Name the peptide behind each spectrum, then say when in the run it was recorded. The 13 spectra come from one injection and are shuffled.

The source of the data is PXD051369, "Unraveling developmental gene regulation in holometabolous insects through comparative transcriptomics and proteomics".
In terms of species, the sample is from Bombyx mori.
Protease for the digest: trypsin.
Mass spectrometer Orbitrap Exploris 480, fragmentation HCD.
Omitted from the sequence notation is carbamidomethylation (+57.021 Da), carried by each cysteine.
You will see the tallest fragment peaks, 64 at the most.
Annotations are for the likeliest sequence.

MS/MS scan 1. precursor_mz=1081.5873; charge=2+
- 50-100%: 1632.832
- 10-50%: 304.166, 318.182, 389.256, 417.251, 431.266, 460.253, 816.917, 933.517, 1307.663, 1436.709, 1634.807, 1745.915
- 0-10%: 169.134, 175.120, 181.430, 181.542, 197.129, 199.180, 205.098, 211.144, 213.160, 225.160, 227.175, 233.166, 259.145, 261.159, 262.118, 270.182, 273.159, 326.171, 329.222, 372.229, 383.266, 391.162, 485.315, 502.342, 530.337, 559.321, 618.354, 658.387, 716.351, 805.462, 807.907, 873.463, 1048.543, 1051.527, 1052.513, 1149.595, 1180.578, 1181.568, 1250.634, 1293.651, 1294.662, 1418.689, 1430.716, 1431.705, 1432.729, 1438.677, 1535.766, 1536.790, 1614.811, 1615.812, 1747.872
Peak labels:
- y1 +R, 175.12
- y4 +GVE, 460.25
- y5 +V, 559.32
- y6 +V, 658.39
- y7 +F, 805.46
- y8 +Q, 933.52
- y9 +D, 1048.54
- y10 +T, 1149.60
- y11 +T, 1250.63
- y12 +G, 1307.66
- y13 +E, 1436.71
- y14 +V, 1535.77
- y15 +P, 1632.83
- y15++, 816.92
- y16 +L, 1745.92
- y16++, 873.46
- b3 +VGF, 304.17
- b4 +I, 417.25
- b5 +L, 530.34
- y13-H2O, 1418.69
- y15-H2O, 1614.81
- y15-NH3, 1615.81
- y15-H2O++, 807.91
- a4, 389.26
- a5, 502.34
- internal-PV-CO, 169.13
- internal-PV, 197.13
- internal-IL-CO, 199.18
- internal-GF, 205.10
- internal-LP, 211.14
- internal-IL, 227.18
- internal-FI-CO, 233.17
- internal-FI, 261.16
- internal-GFI, 318.18
- internal-PVE, 326.17
- internal-DQF, 391.16
- internal-GFIL, 431.27
Likeliest peptide: VGFILPVEGTTDQFVVGVER (fairly high)
Recorded at 113.3 min

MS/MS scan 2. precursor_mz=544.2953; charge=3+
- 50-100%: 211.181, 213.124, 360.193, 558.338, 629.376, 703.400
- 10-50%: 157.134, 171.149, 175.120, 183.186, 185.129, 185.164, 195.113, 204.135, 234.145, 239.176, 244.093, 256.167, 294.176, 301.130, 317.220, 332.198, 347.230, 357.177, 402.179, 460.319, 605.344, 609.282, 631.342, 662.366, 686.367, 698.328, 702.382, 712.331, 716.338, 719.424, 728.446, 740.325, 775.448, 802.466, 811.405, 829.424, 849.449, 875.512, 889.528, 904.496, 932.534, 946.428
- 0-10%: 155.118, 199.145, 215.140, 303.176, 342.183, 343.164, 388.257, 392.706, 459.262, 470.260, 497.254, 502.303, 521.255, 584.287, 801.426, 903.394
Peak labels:
- y2 +SK, 234.15
- y3 +I, 347.23
- y4 +I, 460.32
- y6 +NE, 703.40
- y7 +V, 802.47
- b2 +YH, 301.13
- b3 +T, 402.18
- b6 +LSN, 716.34
- b7 +L, 829.42
- y6-NH3, 686.37
- b4-H2O, 497.25
- b5-H2O, 584.29
- b6-H2O, 698.33
- b7-H2O, 811.41
- a7, 801.43
- internal-VNE, 343.16
- internal-NEI, 357.18
- internal-NEII, 470.26
Likeliest peptide: YHTLSNLVNEIISK (fairly high)
Recorded at 96.7 min

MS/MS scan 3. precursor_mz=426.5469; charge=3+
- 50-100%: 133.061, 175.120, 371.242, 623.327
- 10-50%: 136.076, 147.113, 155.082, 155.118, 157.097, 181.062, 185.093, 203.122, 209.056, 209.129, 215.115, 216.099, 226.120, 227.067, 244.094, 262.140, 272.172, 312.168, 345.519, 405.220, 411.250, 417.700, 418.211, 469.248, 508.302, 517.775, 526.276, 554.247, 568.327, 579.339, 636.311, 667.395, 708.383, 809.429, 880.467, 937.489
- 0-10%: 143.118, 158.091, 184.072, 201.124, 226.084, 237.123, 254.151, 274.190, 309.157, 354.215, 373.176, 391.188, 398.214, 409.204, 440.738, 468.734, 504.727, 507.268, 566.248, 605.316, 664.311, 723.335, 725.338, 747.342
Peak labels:
- y1 +R, 175.12
- y2 +V, 274.19
- y3 +P, 371.24
- y4 +H, 508.30
- y5 +A, 579.34
- y6 +E, 708.38
- y7 +T, 809.43
- y7++, 405.22
- y8 +A, 880.47
- y8++, 440.74
- y9 +G, 937.49
- y9++, 469.25
- y10++ +P, 517.78
- y10+++, 345.52
- b2 +DQ, 244.09
- y1-NH3, 158.09
- y3-NH3, 354.22
- b2-H2O, 226.08
- b2-NH3, 227.07
- a2, 216.10
- internal-PGA, 226.12
- internal-ATEA, 373.18
Likeliest peptide: DQPGATEAHPVR (high)
Recorded at 26.3 min

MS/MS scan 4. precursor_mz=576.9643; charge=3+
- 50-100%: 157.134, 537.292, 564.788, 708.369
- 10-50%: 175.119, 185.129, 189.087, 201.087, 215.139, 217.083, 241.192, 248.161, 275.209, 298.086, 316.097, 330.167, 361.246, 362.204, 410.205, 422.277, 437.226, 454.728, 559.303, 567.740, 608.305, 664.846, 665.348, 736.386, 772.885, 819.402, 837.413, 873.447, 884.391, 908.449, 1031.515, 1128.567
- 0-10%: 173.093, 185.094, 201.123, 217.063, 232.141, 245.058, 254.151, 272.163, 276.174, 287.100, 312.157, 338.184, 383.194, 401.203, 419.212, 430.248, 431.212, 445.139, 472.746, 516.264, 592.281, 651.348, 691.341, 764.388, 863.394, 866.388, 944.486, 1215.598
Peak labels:
- y1 +R, 175.12
- y2 +G, 232.14
- y5 +PAH, 537.29
- y6 +Q, 665.35
- y7 +A, 736.39
- y8 +H, 873.45
- y8++, 437.23
- y9 +A, 944.49
- y9++, 472.75
- y10 +S, 1031.52
- y10++, 516.26
- y11 +P, 1128.57
- y11++, 564.79
- y12 +S, 1215.60
- y12++, 608.31
- y13++ +L, 664.85
- y15++ +SE, 772.89
- b2 +AL, 185.13
- b3 +S, 272.16
- b4 +E, 401.20
- b3-H2O, 254.15
- b4-H2O, 383.19
- a2, 157.13
- internal-SP, 185.09
- internal-SE-CO, 189.09
- internal-LS, 201.12
- internal-SE, 217.08
- internal-LSE-H2O, 312.16
- internal-LSE, 330.17
- internal-PSAHAQ, 592.28
Likeliest peptide: ALSELSPSAHAQPAHGR (high)
Recorded at 37.4 min

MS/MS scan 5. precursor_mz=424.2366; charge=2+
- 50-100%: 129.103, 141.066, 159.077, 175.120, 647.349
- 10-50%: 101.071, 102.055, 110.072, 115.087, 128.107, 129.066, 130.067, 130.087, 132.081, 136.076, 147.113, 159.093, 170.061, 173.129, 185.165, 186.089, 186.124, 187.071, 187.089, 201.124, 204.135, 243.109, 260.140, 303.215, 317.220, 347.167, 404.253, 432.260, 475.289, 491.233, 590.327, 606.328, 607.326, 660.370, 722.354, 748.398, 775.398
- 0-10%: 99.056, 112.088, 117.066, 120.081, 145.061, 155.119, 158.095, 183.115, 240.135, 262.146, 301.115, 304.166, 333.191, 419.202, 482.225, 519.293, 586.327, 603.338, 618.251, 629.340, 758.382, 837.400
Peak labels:
- y1 +R, 175.12
- y3 +SA, 333.19
- y4 +V, 432.26
- y6 +GT, 590.33
- y7 +G, 647.35
- y8 +T, 748.40
- b2 +VT, 201.12
- y1-NH3, 158.10
- y7-H2O, 629.34
- b2-H2O, 183.12
- b3-H2O, 240.14
- a2, 173.13
- immonium R-NH3, 112.09
Likeliest peptide: VTGGTVSAR (high)
Recorded at 21.3 min

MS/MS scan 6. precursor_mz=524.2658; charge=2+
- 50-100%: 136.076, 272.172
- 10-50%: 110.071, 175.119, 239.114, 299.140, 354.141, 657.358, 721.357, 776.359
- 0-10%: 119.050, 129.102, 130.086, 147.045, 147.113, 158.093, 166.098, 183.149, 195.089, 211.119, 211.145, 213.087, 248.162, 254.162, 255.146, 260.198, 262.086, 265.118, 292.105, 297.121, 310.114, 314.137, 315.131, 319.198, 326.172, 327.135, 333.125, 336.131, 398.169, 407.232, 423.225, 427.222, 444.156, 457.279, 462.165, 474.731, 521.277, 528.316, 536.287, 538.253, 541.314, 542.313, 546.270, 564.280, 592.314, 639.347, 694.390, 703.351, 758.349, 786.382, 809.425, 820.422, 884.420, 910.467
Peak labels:
- y1 +R, 175.12
- y2 +P, 272.17
- y6, 694.39
- y7 +D, 809.43
- y8 +T, 910.47
- b2 +HT, 239.11
- b3 +D, 354.14
- b5 +PI, 564.28
- b7 +PD, 776.36
- y1-NH3, 158.09
- y2-H2O, 254.16
- y2-NH3, 255.15
- b3-H2O, 336.13
- b5-H2O, 546.27
- b7-H2O, 758.35
- a2, 211.12
- a5, 536.29
- internal-PI-CO, 183.15
- internal-PI, 211.15
- internal-DP, 213.09
- internal-TDP, 314.14
- internal-DPI, 326.17
- internal-DPIP, 423.23
- internal-TDPI, 427.22
- immonium H, 110.07
Likeliest peptide: HTDPIPDPR (high)
Further peaks fit a co-eluting peptide: YYEANM(+15.99)IK (2+, m/z 524.25): y1 147.11, y2 260.20, b2 327.14, y3 407.23, y4 521.28, y5 592.31, y6 721.36, y7 884.42
Recorded at 37.7 min

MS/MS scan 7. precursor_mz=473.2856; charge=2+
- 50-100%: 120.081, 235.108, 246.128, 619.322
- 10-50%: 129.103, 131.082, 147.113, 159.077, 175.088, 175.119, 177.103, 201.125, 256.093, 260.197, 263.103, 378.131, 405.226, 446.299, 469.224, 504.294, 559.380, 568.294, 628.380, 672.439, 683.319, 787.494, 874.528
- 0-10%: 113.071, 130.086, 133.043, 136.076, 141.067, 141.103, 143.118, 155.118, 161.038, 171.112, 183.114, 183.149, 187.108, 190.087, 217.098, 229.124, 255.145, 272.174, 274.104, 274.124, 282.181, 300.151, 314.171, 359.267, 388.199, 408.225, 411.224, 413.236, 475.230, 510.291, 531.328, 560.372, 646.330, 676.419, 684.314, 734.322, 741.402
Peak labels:
- y1 +K, 147.11
- y2 +L, 260.20
- y3 +V, 359.27
- y4 +S, 446.30
- y5 +I, 559.38
- y7 +DL, 787.49
- y8 +S, 874.53
- b2 +AS, 159.08
- b3 +D, 274.10
- y1-H2O, 129.10
- y1-NH3, 130.09
- b2-H2O, 141.07
- b3-H2O, 256.09
- a2, 131.08
Likeliest peptide: ASDLISVLK (high)
Further peaks fit a co-eluting peptide: DFDVFM(+15.99)R (2+, m/z 473.21): y1 175.12, b2 263.10, b3 378.13, y3 469.22, y4 568.29, y5 683.32
Recorded at 81.1 min

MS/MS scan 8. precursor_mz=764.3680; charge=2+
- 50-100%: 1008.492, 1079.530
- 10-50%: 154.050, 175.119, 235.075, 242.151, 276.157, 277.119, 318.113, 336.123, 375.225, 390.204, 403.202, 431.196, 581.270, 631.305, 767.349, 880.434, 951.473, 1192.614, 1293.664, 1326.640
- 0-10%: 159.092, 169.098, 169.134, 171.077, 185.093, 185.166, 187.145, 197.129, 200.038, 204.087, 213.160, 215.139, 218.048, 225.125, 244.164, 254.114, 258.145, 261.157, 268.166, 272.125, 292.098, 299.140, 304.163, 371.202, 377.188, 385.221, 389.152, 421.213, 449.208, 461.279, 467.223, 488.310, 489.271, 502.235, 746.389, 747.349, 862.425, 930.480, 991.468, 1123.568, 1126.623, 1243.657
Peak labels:
- y1 +R, 175.12
- y2 +E, 304.16
- y3 +Y, 467.22
- y4 +N, 581.27
- y5 +W, 767.35
- y6 +L, 880.43
- y7 +A, 951.47
- y8 +G, 1008.49
- y9 +A, 1079.53
- y10 +I, 1192.61
- y11 +T, 1293.66
- b2 +SM(+15.99), 235.08
- b3 +T, 336.12
- b4 +I, 449.21
- y6-H2O, 862.43
- y8-NH3, 991.47
- b2-CH4SO, 171.08
- b3-CH4SO, 272.13
- b3-H2O, 318.11
- b4-H2O, 431.20
- b5-H2O, 502.24
- a4, 421.21
- internal-TI-CO, 187.15
- internal-TI-H2O, 197.13
- internal-TI, 215.14
- internal-IAG, 242.15
- immonium W, 159.09
Likeliest peptide: SM(+15.99)TIAGALWNYER (high)
Recorded at 88.4 min

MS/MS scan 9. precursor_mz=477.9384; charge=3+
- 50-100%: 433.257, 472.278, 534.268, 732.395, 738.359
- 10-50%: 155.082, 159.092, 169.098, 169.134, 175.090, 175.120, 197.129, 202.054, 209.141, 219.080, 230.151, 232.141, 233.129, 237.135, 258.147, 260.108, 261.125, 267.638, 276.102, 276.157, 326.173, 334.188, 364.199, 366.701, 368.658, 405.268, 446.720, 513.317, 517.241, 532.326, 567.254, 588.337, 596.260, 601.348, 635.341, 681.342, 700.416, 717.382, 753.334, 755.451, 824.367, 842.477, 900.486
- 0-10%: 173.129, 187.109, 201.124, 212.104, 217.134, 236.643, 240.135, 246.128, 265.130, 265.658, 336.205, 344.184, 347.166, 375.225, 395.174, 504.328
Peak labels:
- y2 +EK, 276.16
- y3 +V, 375.23
- y4 +P, 472.28
- y4++, 236.64
- y5 +Y, 635.34
- y6 +P, 732.40
- y6++, 366.70
- y8 +PA, 900.49
- b2 +VP, 197.13
- b4 +VH, 433.26
- b4++, 217.13
- b5 +V, 532.33
- b7 +PA, 700.42
- y2-H2O, 258.15
- a2, 169.13
- a5, 504.33
- internal-PVE, 326.17
- internal-PVH, 334.19
- internal-VHV, 336.21
- internal-PVHVPA, 601.35
Likeliest peptide: VPVHVPAPYPVEK (high)
Recorded at 65.2 min

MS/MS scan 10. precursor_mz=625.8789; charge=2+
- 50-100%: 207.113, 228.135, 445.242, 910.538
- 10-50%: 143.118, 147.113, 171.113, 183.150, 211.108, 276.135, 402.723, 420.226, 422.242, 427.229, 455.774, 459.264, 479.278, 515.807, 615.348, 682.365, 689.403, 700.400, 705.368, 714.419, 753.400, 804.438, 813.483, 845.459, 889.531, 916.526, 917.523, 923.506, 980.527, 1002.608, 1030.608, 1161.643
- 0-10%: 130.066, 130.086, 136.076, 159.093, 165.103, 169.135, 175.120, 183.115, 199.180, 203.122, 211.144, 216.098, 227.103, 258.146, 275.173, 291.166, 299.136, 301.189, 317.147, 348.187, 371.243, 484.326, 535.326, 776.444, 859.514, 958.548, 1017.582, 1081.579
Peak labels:
- y1 +R, 175.12
- y3 +PV, 371.24
- y4 +I, 484.33
- y6 +SE, 700.40
- y7 +I, 813.48
- y8 +P, 910.54
- y8++, 455.77
- b2 +LN, 228.14
- b2-NH3, 211.11
Likeliest peptide: LNIPISEIPVR (high)
Further peaks fit a co-eluting peptide: RPPQPEVILMVGLPGSGK (3+, m/z 625.69): y1 147.11, y3 291.17, y4 348.19, y5 445.24, y7 615.35, b6 705.37, y8 714.42, b7 804.44, y9 845.46, b8 917.52, y10 958.55, b9 1030.61, b10 1161.64
Recorded at 97.4 min

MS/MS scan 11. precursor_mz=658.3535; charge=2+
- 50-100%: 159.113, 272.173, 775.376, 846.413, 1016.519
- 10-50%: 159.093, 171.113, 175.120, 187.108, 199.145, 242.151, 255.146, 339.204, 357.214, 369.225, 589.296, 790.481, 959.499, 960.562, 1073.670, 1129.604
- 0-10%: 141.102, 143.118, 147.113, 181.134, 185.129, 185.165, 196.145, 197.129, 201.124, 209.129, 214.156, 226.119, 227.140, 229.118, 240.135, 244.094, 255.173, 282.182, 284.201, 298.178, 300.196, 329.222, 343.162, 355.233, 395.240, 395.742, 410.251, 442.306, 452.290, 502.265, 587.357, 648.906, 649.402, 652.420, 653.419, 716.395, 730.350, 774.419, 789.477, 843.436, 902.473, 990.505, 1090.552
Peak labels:
- y1 +R, 175.12
- y2 +P, 272.17
- y4 +TE, 502.27
- y5 +S, 589.30
- y6 +W, 775.38
- y7 +A, 846.41
- y8 +I, 959.50
- y9 +G, 1016.52
- y10 +I, 1129.60
- b2 +SV, 187.11
- b3 +I, 300.20
- b4 +G, 357.21
- y2-NH3, 255.15
- b3-H2O, 282.18
- b4-H2O, 339.20
- b5-H2O, 452.29
- a2, 159.11
- a4, 329.22
- internal-IG-CO, 143.12
- internal-IG, 171.11
- internal-IA, 185.13
- immonium W, 159.09
Likeliest peptide: SVIGIAWSTEPR (high)
Further peaks fit a co-eluting peptide: QLLGIHGLLPPR (2+, m/z 657.41): b2 242.15, b3 355.23, y3 369.23, y6 652.42, y7 789.48
Recorded at 87.2 min

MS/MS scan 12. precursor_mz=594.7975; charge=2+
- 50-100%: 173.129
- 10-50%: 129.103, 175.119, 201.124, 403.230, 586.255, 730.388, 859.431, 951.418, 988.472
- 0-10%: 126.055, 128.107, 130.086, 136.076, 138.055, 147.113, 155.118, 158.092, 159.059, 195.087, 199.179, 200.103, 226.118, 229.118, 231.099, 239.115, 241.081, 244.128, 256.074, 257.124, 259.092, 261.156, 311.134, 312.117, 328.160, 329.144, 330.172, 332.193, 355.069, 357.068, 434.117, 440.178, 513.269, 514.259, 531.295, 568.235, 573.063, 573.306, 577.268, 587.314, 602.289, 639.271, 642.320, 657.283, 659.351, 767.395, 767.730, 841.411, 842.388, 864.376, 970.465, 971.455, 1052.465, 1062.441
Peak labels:
- y1 +K, 147.11
- y2 +N, 261.16
- y3 +A, 332.19
- y4 +A, 403.23
- y5 +Q, 531.30
- y6 +Q, 659.35
- y7 +A, 730.39
- y8 +E, 859.43
- y9 +E, 988.47
- b2 +TV, 201.12
- b3 +E, 330.17
- y1-H2O, 129.10
- y1-NH3, 130.09
- y2-NH3, 244.13
- y5-NH3, 514.26
- y6-NH3, 642.32
- y8-H2O, 841.41
- y9-H2O, 970.47
- y9-NH3, 971.46
- a2, 173.13
- internal-VE, 229.12
- internal-EE-CO, 231.10
- internal-EE-H2O, 241.08
- internal-EE, 259.09
- internal-EAQ-H2O, 311.13
- internal-EAQ, 329.14
Likeliest peptide: TVEEAQQAANK (high)
Further peaks fit a co-eluting peptide: AGAGAGAGAGADPSR (2+, m/z 593.28): y1 175.12, b3 200.10, b4 257.12, b5 328.16, y6 602.29
Recorded at 21.6 min

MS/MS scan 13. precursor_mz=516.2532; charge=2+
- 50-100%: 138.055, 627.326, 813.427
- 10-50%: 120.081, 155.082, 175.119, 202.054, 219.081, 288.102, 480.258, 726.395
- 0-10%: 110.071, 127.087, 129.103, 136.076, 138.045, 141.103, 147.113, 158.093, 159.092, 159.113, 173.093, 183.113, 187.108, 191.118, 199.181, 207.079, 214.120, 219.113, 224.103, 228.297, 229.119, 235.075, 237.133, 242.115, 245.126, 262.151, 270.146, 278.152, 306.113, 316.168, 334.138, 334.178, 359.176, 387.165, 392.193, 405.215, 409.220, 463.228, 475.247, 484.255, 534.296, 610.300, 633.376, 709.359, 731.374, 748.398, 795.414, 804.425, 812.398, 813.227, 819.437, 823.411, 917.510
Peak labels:
- y1 +R, 175.12
- y2 +S, 262.15
- y3 +F, 409.22
- y4 +A, 480.26
- y5 +F, 627.33
- y6 +V, 726.40
- y7 +S, 813.43
- b2 +AM(+15.99), 219.08
- b3 +S, 306.11
- y1-NH3, 158.09
- y2-NH3, 245.13
- y3-NH3, 392.19
- y4-NH3, 463.23
- y5-NH3, 610.30
- y7-H2O, 795.41
- b2-CH4SO, 155.08
- b3-CH4SO, 242.12
- b3-H2O, 288.10
- prec-CH4SO++, 484.26
- internal-SV-CO, 159.11
- internal-SV, 187.11
- internal-FA-CO, 191.12
- internal-M(+15.99)S-CO, 207.08
- internal-FA, 219.11
- internal-M(+15.99)S, 235.08
- internal-SVF-H2O, 316.17
- internal-SVF, 334.18
- internal-SVFA, 405.22
- immonium F, 120.08
Likeliest peptide: AM(+15.99)SVFAFSR (high)
Recorded at 70.6 min